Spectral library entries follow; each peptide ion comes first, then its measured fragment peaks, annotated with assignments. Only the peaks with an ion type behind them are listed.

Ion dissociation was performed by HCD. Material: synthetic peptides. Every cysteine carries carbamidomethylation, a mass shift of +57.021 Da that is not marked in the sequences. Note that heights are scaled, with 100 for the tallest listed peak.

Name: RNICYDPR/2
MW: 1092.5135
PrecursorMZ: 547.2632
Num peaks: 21
112.087 3 imm R-NH3
136.076 1 imm Y
157.108 3 y1-H2O
158.092 2 y1-NH3
175.119 23 y1
254.125 3 b2-NH3
254.161 4 y2-H2O
255.145 9 y2-NH3
271.151 1 b2
272.171 100 y2
356.241 1 a3
439.126 1 int. CYD
527.238 1 b4-NH3
538.749 1 parent-NH3 2+
544.265 2 b4
679.332 3 a5
690.299 1 b5-NH3
707.328 3 b5
805.329 14 b6-NH3
822.356 64 b6
937.415 2 y7
Match confidence: 99%

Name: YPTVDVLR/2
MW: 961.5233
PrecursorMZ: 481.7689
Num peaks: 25
136.076 17 imm Y
171.113 1 int. PT-CO
173.128 2 int. TV-CO
175.119 2 y1
183.113 2 int. TV-H2O
199.108 3 int. PT
201.123 2 int. TV
233.128 13 a2
261.123 14 b2
288.203 1 y2
342.705 5 y6-H2O 2+
351.711 3 y6 2+
362.171 3 b3
387.271 4 y3
391.232 3 y7-H2O 2+
400.237 100 y7 2+
443.228 1 b4-H2O
461.238 1 b4
472.764 12 parent-H2O 2+
502.298 17 y4
576.266 1 b5
601.366 13 y5
684.403 3 y6-H2O
702.414 41 y6
799.467 16 y7
Match confidence: 99%

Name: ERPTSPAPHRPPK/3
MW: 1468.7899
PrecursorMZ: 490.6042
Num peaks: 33
129.102 2 y1-H2O
235.120 2 int. PH
244.166 2 y2
269.125 4 b2-NH3
286.150 7 b2
317.693 5 y5 2+
325.666 13 b6-H2O 2+
334.672 19 b6 2+
341.219 8 y3
361.187 2 b7-H2O 2+
366.219 100 y6 2+
370.192 8 b7 2+
391.222 2 int. PHR
395.557 2 y11 3+
418.718 2 b8 2+
447.588 19 y12 3+
450.264 11 y8 2+
484.600 29 parent-H2O 3+
484.933 32 parent-NH3 3+
487.248 4 b9 2+
493.779 2 y9 2+
497.319 10 y4
543.290 2 a5
553.272 16 b5-H2O
565.295 14 b10 2+
571.283 40 b5
592.833 10 y11 2+
634.379 18 y5
711.375 9 a7
731.431 64 y6
739.373 59 b7
802.466 6 y7
899.508 2 y8
Match confidence: 98%

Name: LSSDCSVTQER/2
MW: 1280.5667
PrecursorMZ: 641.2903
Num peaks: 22
173.128 27 a2
175.119 11 y1
183.112 11 b2-H2O
201.123 52 b2
270.143 19 b3-H2O
304.161 20 y2
403.180 27 b4
432.219 27 y3
440.201 14 y7 2+
532.226 30 y9-H2O 2+
533.267 100 y4
541.232 50 y9 2+
576.235 12 y10-NH3 2+
584.747 61 y10 2+
632.282 25 parent-H2O 2+
632.332 26 y5
719.371 66 y6
749.312 10 b7
879.401 62 y7
994.421 27 y8
1081.454 97 y9
1168.481 44 y10
Match confidence: 99%

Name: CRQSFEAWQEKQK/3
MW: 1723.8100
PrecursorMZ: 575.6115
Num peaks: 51
120.081 21 imm F
129.102 27 y1-H2O
130.087 8 y1-NH3
147.113 22 y1
159.092 64 imm W
257.161 8 y2-H2O
258.147 11 y2-NH3
266.619 8 b4 2+
275.171 17 y2
277.120 3 int. FE
315.145 6 int. WQ
321.682 6 y5-H2O 2+
330.687 8 y5 2+
331.147 5 b5-H2O 2+
340.152 9 b5 2+
396.165 6 b6-NH3 2+
403.267 23 y3
404.674 48 b6 2+
415.215 14 y6-NH3 2+
423.727 42 y6 2+
431.189 5 b7-H2O 2+
431.683 7 b7-NH3 2+
440.192 23 b7 2+
445.199 5 b3
459.246 54 y7 2+
514.220 3 b4-H2O
514.297 6 y4-H2O
523.767 9 y8 2+
532.229 26 b4
532.311 37 y4
569.608 39 parent-H2O 3+
569.938 80 parent-NH3 3+
597.260 9 b9 2+
642.355 13 y5-H2O
643.346 26 y5-NH3
660.367 63 y5
661.784 8 b10 2+
679.297 37 b5
704.844 4 y11 2+
725.831 5 b11 2+
780.855 8 b12-H2O 2+
781.354 14 b12-H2O 2+ 13C
789.857 26 b12 2+
808.340 63 b6
829.420 7 y6-NH3
846.447 47 y6
879.378 100 b7
900.456 4 y7-NH3
917.485 32 y7
1046.535 11 y8
1065.459 18 b8
Match confidence: 99%